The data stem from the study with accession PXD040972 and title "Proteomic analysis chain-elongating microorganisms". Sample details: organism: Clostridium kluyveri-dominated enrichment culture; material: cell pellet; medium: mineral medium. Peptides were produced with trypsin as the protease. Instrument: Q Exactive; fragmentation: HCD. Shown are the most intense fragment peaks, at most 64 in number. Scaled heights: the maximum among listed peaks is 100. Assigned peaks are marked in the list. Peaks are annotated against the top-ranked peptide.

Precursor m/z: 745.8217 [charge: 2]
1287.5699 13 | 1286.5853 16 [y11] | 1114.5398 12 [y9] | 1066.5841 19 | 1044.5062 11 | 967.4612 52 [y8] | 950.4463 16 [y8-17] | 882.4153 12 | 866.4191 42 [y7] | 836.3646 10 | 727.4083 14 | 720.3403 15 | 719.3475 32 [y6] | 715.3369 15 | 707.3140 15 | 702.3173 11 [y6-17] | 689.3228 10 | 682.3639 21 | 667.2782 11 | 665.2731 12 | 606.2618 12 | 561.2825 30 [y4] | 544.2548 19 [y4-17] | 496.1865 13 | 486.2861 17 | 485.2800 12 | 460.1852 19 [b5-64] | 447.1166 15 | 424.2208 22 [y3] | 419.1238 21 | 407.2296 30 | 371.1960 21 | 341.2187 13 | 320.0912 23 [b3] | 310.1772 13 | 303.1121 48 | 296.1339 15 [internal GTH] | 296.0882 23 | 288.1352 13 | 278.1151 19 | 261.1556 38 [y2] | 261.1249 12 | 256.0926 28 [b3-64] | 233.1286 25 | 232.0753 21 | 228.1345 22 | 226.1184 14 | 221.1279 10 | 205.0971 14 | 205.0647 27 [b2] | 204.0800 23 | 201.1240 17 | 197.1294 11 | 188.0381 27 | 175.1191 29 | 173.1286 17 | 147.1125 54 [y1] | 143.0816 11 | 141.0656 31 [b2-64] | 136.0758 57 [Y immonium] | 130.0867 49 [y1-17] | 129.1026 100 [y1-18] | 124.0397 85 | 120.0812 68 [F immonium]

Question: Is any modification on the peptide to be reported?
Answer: Yes, as follows: oxidation on M2.

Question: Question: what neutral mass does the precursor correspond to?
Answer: In daltons, 1489.629, from (m/z − 1.00728) × 2.

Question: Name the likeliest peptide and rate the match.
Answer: GM(ox)DGFTFGTHYNK
Estimated confidence: very strong, 99%
Other possibilities: nothing close